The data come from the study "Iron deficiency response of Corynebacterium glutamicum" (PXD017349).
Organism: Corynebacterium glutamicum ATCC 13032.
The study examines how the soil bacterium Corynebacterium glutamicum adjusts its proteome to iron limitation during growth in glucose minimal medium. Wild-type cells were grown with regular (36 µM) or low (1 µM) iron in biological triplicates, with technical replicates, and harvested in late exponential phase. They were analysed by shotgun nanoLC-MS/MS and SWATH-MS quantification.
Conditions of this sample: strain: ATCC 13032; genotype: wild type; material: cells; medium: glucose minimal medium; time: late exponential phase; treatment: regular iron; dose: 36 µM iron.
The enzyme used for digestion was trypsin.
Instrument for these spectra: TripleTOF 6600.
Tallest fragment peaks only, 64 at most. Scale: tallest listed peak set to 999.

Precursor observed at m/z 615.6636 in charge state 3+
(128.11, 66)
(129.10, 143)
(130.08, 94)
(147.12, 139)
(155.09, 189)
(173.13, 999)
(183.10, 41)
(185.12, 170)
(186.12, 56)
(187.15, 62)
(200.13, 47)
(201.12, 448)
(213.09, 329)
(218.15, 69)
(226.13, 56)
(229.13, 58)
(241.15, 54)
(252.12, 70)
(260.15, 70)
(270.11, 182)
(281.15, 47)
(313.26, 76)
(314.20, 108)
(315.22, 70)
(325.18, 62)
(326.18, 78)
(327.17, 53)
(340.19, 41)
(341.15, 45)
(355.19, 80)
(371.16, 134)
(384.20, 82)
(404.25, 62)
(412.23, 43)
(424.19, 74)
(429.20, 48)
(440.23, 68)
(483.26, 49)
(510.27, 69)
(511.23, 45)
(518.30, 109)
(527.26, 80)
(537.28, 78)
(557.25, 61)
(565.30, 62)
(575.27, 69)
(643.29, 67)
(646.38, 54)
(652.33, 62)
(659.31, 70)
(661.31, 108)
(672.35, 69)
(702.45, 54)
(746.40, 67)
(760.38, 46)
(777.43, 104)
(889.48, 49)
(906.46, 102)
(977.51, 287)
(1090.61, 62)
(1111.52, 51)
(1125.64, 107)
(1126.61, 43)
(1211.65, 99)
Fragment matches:
- y1 +K, 147.12
- y2 +A, 218.15
- y4 +SV, 404.25
- y5 +N, 518.30
- y6 +K, 646.38
- y7 +M, 777.43
- y8 +E, 906.46
- y9 +A, 977.51
- y10 +I, 1090.61
- b2 +SI, 201.12
- y1-H2O, 129.10
- y10-NH3²⁺, 537.28
- a2, 173.13
- internal ATGP, 327.17
- internal TGPD, 371.16
- internal DIAE, 429.20
Candidate peptides:
1. SILATGPDIAEMKNSVAK (prob. 0.99)
Formula: C79H137N21O27S; Theoretical neutral mass: 1843.9713 Da; Mass error: -1.3 ppm; Bonds covered: 10 of 17; Protein: Orotidine 5'-phosphate decarboxylase (pyrF, Q8NQ40); Location: 250-267; Protein's organism: Corynebacterium glutamicum; Measured neutral mass: 1843.969 Da; Order taken from the database: S1-I2, L3-D8, S15-V16